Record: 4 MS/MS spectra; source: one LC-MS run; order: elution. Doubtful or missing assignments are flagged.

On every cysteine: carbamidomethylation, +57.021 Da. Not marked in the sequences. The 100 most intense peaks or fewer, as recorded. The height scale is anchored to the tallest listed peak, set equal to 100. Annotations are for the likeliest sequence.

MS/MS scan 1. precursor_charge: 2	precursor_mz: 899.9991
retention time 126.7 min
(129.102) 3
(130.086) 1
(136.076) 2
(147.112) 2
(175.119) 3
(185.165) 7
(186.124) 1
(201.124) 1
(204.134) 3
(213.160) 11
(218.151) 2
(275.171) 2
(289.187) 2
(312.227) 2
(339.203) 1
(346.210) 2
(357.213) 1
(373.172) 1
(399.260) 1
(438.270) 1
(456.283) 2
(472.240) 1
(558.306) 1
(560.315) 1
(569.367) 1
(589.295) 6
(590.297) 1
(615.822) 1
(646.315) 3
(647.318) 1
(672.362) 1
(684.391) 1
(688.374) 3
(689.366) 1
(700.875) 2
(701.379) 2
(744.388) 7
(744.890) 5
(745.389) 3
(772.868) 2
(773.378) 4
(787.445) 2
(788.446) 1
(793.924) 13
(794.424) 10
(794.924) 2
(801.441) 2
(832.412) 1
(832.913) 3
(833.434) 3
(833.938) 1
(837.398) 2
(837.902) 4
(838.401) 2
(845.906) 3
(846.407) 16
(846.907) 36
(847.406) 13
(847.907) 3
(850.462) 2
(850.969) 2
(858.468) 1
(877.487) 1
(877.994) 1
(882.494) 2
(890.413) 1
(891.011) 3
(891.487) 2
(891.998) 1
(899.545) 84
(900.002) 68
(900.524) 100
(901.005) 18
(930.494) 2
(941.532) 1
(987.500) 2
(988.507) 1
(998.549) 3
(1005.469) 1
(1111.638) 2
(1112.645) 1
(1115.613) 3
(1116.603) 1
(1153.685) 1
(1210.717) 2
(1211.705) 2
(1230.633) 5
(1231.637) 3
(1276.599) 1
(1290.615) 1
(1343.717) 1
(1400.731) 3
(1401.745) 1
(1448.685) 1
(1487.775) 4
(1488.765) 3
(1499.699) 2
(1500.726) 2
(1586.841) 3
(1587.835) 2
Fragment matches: nothing assigned
Match: none found

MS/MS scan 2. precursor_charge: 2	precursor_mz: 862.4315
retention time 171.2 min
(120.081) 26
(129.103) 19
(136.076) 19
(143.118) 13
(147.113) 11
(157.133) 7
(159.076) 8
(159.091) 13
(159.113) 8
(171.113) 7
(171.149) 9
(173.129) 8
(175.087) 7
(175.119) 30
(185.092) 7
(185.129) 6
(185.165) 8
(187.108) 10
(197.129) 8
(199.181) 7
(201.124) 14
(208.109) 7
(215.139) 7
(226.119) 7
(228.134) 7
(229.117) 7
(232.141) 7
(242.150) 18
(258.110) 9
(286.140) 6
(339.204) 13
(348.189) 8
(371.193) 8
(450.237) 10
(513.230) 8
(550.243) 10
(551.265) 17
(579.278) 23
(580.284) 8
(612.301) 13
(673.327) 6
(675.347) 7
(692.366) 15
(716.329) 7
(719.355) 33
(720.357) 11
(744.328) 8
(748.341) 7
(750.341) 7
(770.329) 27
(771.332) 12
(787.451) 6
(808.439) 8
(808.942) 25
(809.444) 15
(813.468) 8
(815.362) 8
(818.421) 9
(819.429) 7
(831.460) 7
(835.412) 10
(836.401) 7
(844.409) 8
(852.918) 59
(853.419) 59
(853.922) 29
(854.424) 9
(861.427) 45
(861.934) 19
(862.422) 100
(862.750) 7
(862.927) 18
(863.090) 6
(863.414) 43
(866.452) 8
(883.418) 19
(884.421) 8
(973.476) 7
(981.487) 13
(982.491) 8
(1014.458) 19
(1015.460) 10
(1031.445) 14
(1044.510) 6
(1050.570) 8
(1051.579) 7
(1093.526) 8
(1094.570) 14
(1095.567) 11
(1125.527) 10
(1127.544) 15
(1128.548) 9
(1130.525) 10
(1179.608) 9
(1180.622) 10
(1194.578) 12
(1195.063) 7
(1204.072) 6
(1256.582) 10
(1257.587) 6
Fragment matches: 147.113 -> y1, 348.189 -> y3, 550.243 -> y5, 770.329 -> y7, 883.418 -> y8, 1014.458 -> y9, 1127.544 -> y10, 1256.582 -> y11, 226.119 -> b2, 339.204 -> b3, 129.103 -> y1-H2O, 208.109 -> b2-H2O, 450.237 -> b4-NH3, 579.278 -> b5-NH3, 692.366 -> b6-NH3, 852.918 -> prec-H2O²⁺, 371.193 -> internal LQE, 136.076 -> imm Y, 580.284 -> b5-NH3 M+1, 771.332 -> y7 M+1, 853.419 -> prec-H2O²⁺ M+1, 853.922 -> prec-H2O²⁺ M+2, 854.424 -> prec-H2O²⁺ M+3, 884.421 -> y8 M+1, 1015.460 -> y9 M+1, 1128.548 -> y10 M+1, 1257.587 -> y11 M+1
Match: QPLQELMLGYSDSNK selected as M+1
Match confidence: 0.85

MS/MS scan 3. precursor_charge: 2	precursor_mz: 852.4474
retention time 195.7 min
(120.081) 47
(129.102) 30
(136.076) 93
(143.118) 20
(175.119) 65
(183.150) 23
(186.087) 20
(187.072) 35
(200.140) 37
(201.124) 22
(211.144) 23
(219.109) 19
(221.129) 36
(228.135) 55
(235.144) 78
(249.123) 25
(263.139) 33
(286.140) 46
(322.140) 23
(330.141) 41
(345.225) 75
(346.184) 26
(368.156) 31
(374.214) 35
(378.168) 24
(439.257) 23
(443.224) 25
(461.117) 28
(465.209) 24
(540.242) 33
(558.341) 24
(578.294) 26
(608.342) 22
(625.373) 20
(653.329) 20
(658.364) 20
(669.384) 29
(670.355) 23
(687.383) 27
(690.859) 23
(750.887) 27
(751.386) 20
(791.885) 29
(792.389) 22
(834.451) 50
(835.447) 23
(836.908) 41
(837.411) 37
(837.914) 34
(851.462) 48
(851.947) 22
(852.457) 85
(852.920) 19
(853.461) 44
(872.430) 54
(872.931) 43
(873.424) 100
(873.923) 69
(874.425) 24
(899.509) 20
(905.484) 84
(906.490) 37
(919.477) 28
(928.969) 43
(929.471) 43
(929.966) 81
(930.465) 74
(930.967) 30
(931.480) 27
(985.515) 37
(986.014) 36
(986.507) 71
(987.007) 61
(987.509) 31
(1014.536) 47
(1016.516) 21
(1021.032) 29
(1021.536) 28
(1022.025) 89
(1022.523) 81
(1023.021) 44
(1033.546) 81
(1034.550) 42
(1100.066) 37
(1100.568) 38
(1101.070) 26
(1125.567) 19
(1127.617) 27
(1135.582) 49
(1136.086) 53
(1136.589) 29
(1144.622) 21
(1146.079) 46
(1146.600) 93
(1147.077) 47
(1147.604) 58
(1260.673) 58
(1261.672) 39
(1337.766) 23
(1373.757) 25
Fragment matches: 175.119 -> y1, 374.214 -> y3, 558.341 -> y5, 687.383 -> y6, 834.451 -> y7, 905.484 -> y8, 1033.546 -> y9, 1260.673 -> y11, 1373.757 -> y12, 330.141 -> b4, 443.224 -> b5, 670.355 -> b7, 1016.516 -> b10, 540.242 -> b6-NH3, 653.329 -> b7-NH3, 851.947 -> prec²⁺, 120.081 -> imm F, 906.490 -> y8 M+1, 1034.550 -> y9 M+1, 1261.672 -> y11 M+1
Match: SGGQLNLQAFEALAQR selected as M+1
Match confidence: 0.99

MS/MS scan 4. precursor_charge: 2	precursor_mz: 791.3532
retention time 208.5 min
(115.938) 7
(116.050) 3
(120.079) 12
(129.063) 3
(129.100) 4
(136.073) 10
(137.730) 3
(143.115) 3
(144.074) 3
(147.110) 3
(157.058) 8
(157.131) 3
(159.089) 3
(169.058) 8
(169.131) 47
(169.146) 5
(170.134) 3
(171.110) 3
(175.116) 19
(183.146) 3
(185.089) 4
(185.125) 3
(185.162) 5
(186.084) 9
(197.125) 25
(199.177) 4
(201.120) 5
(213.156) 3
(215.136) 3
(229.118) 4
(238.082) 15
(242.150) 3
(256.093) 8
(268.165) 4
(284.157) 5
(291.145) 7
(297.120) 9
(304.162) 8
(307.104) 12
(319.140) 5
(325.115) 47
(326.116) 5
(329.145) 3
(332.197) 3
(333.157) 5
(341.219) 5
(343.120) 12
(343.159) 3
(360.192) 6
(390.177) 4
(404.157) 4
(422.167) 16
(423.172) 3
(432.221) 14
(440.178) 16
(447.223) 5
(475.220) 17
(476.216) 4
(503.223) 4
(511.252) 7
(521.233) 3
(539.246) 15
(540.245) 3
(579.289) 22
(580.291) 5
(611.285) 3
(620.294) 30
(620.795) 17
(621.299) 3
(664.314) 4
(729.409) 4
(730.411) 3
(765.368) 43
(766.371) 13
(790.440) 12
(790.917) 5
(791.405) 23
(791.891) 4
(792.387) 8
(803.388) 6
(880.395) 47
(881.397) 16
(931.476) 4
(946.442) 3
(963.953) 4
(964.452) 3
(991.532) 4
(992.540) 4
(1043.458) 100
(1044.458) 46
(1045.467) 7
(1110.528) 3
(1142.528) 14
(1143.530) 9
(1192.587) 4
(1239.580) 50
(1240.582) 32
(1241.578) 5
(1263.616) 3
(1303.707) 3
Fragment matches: 304.162 -> y2, 432.221 -> y3, 579.289 -> y4, 765.368 -> y5, 880.395 -> y6, 1043.458 -> y7, 1142.528 -> y8, 1239.580 -> y9, 620.294 -> y9²⁺, 256.093 -> b3, 440.178 -> b5, 539.246 -> b6, 611.285 -> y9-H2O²⁺, 238.082 -> b3-H2O, 325.115 -> b4-H2O, 422.167 -> b5-H2O, 521.233 -> b6-H2O, 511.252 -> a6, 360.192 -> internal PVY, 447.223 -> internal SPVY, 475.220 -> internal PVYD, 120.079 -> imm F, 136.073 -> imm Y, 326.116 -> b4-H2O M+1, 423.172 -> b5-H2O M+1, 540.245 -> b6 M+1, 580.291 -> y4 M+1, 620.795 -> y9²⁺ M+1, 621.299 -> y9²⁺ M+2, 766.371 -> y5 M+1, 881.397 -> y6 M+1, 1044.458 -> y7 M+1, 1045.467 -> y7 M+2, 1143.530 -> y8 M+1, 1240.582 -> y9 M+1, 1241.578 -> y9 M+2
Match: AN[Ammonia-loss]SSPVYDWFQER
Match confidence: 0.70

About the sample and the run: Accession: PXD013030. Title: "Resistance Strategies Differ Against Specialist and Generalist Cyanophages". Recorded for this sample: organism: Synechococcus; treatment: cyanophage infection. Peptides were produced with trypsin as the protease. Peptides were fragmented with HCD and the spectra were recorded on Q Exactive.